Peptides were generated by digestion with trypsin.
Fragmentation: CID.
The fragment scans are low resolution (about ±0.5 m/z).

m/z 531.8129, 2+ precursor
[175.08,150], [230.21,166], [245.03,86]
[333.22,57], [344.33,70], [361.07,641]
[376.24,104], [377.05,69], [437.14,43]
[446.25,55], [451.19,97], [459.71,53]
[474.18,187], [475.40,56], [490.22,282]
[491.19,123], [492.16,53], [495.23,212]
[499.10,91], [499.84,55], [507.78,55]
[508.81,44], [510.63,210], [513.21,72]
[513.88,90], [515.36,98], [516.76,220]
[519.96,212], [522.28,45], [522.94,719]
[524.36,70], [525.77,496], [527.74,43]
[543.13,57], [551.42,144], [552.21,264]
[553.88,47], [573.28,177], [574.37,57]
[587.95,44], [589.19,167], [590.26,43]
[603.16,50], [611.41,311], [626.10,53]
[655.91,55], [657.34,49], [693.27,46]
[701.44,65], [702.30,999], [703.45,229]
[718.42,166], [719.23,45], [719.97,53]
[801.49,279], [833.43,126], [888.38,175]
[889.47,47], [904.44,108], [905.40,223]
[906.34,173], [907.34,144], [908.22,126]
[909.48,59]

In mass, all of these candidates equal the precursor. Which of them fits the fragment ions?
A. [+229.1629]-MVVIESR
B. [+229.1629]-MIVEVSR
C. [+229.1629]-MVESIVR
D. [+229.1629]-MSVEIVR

Candidate B, [+229.1629]-MIVEVSR. Matched b and y ions stand at 6 for A, 9 for B, 7 for C and 5 for D.

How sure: 95%
Peak annotations:
y1: 175.08
y4: 490.22
y5: 589.19
y6: 702.30
b2: 474.18
b3: 573.28
b5: 801.49
b6: 888.38
y2-NH3: 245.03
a1: 333.22
a2: 446.25
y3 or b1: 361.07
prec-H2O^2+: 522.94
y4 iso1: 491.19
b3 iso1: 574.37
y5 iso1: 590.26
y6 iso1: 703.45
b6 iso1: 889.47